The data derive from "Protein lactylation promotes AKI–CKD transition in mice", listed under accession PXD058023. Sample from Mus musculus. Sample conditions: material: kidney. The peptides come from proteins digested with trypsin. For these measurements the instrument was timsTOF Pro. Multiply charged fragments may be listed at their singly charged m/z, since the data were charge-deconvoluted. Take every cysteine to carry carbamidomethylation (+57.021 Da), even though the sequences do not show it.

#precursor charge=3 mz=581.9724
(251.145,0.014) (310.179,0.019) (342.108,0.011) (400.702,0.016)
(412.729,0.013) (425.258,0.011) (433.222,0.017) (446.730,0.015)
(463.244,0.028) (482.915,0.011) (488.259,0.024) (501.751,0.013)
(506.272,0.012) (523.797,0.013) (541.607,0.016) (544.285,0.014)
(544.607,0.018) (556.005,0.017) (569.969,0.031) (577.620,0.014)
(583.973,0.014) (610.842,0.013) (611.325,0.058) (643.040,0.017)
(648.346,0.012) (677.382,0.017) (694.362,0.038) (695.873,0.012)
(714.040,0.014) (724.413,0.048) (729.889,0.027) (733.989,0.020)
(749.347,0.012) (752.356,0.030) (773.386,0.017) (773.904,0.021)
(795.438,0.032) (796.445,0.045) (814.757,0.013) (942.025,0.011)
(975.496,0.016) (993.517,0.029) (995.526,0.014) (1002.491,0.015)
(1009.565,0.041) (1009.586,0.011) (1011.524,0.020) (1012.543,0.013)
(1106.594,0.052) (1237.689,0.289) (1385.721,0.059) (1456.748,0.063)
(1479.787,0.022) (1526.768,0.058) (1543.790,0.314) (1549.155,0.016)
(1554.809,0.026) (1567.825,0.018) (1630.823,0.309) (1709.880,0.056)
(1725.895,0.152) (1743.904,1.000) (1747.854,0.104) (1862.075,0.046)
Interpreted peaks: 425.258 (y3 +HIR), 611.325 (y5 +AD), 724.413 (y6 +I), 795.438 (y7 +A), 1009.586 (y8 +K[hydroxyisobutyryl]), 1385.721 (y12), 1456.748 (y13 +A), 1543.790 (y14 +S), 1630.823 (y15 +S), 610.842 (y11-H2O²⁺), 1479.787 (y14-CH4SO), 1526.768 (y14-NH3), 1002.491 (b10-H2O), 501.751 (b10-H2O²⁺), 1743.904 (precursor)
Best candidate: LSSAM[Oxidation]SAAK[hydroxyisobutyryl]AIADHIR
Match confidence: strong, 85%
Competing matches: other, very weak, 15%
Mods: oxidation on M5 and hydroxyisobutyrylation on K9
Formula: C73H126N22O25S
Precursor error: -1.8 ppm
Share of listed intensity explained: 57%
From protein: Malate dehydrogenase, cytoplasmic (Mdh1, P14152)